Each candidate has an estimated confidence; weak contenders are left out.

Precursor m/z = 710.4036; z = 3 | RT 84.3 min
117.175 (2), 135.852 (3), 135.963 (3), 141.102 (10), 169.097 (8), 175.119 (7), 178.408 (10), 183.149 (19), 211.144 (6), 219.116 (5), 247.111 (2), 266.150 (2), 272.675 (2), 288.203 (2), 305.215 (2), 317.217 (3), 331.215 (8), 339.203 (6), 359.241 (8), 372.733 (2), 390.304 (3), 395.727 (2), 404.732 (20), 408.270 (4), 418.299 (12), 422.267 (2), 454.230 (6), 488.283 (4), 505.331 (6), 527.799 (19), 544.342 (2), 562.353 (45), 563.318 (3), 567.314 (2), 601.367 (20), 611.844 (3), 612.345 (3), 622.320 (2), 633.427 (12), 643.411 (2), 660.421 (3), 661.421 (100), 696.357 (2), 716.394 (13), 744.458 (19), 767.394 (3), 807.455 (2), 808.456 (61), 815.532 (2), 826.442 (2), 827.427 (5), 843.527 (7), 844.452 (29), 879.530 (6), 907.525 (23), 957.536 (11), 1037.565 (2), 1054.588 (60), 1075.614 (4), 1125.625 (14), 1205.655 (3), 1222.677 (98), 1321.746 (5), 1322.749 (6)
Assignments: 175.119 [y1]; 288.203 [y2]; 359.241 [y3]; 488.283 [y4]; 601.367 [y5]; 716.394 [y6]; 844.452 [y7]; 957.536 [y8]; 1054.588 [y9]; 527.799 [y9 2+]; 1125.625 [y10]; 563.318 [y10 2+]; 1222.677 [y11]; 611.844 [y11 2+]; 1321.746 [y12]; 418.299 [b1]; 505.331 [b2]; 562.353 [b3]; 661.421 [b4]; 808.456 [b5]; 907.525 [b6]; 1075.614 [b8]; 826.442 [y7-H2O]; 827.427 [y7-NH3]; 1037.565 [y9-NH3]; 1205.655 [y11-NH3]; 544.342 [b3-H2O]; 643.411 [b4-H2O]; 744.458 [b5-CH4SO]; 843.527 [b6-CH4SO]; 390.304 [a1]; 633.427 [a4]; 879.530 [a6]; 141.102 [PA-CO internal]; 169.097 [PA internal]; 183.149 [PI-CO internal]; 211.144 [PI internal]; 219.116 [VM[Oxidation]-CO internal]; 247.111 [VM[Oxidation] internal]; 266.150 [PAP internal]; 339.203 [PIQ internal]; 454.230 [PIQD internal]; 567.314 [PIQDL internal]; 622.320 [PAPIQD internal]; 696.357 [PIQDLE internal]; 305.215 [whole tag]; 612.345 [y11 2+ isotope]; 1322.749 [y12 isotope]
Sequences that fit:
1. [TMTpro]-LSGVM[Oxidation]VPAPIQDLEALR (0.99)
Calculated mass: 2128.1887 Da | Precursor mass error: +0.1 ppm | Intensity explained: 91% | Backbone bonds with an ion: 16 of 16 | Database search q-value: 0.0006 | Species: Homo sapiens | Measured neutral mass: 2128.189 Da | Residues the ladder does not order: none

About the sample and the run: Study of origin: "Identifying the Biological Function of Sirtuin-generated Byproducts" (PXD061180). Sample from Homo sapiens. The protein sample was treated with trypsin for digestion. Mass spectrometer Orbitrap Fusion Lumos, fragmentation HCD.